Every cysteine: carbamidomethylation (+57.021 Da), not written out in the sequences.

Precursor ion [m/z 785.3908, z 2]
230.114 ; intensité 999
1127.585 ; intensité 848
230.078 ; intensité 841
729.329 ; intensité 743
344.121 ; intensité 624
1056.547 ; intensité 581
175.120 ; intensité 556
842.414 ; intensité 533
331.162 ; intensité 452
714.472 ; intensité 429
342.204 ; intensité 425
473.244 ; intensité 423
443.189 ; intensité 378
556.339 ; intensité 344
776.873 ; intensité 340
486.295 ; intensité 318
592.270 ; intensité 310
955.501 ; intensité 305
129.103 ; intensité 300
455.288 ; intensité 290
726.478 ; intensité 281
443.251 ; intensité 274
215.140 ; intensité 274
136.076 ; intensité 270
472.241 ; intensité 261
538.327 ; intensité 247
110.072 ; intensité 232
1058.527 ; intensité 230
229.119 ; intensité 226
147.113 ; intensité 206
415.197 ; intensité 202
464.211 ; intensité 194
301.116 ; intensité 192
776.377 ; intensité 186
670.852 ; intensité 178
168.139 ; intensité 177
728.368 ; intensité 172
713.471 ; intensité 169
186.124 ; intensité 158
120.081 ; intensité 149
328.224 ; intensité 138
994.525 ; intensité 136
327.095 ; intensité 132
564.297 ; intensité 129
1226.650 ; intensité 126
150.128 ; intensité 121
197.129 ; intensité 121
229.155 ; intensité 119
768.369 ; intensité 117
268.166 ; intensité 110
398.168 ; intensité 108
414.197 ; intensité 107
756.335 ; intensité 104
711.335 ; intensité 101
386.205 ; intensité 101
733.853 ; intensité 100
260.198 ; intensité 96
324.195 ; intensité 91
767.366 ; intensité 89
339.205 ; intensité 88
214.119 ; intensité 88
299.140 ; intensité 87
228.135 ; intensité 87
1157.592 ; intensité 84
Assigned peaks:
y1 +R: 175.120
y4 +SSD: 464.211
y5 +Q: 592.270
y6 +H: 729.329
y7 +L: 842.414
y8 +L: 955.501
y9 +T: 1056.547
y10 +A: 1127.585
y10^2: 564.297
y11 +V: 1226.650
y12^2 +N: 670.852
b2 +ND: 230.078
b3 +N: 344.121
b4 +V: 443.189
b3-17: 327.095
b7-17: 711.335
a4: 415.197
p-18^2: 776.377
p-17^2: 776.873
NV-28 internal: 186.124
TL-18 internal: 197.129
NV internal: 214.119
TL internal: 215.140
TLL internal: 328.224
NVAT internal: 386.205
imm(H): 110.072
Candidate: NDNVATLLHQSSDR (confident)
PTMs: none; Formula: C63H104N22O25; Precursor mass error: +8.1 ppm; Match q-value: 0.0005; Cleavage: one end was not made by the enzyme; Order taken from the database: N1-D2, S11-D13

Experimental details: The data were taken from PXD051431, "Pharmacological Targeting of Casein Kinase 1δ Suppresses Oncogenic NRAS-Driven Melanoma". Organism: Homo sapiens. The sample: strain: SK-MEL-103; material: cells; treatment: bait: FLAG-S-NRAS Q61R; extract: tandem affinity purification (anti-FLAG then S-protein). Protease used: trypsin. Spectra were acquired by HCD fragmentation; the instrument was Q Exactive.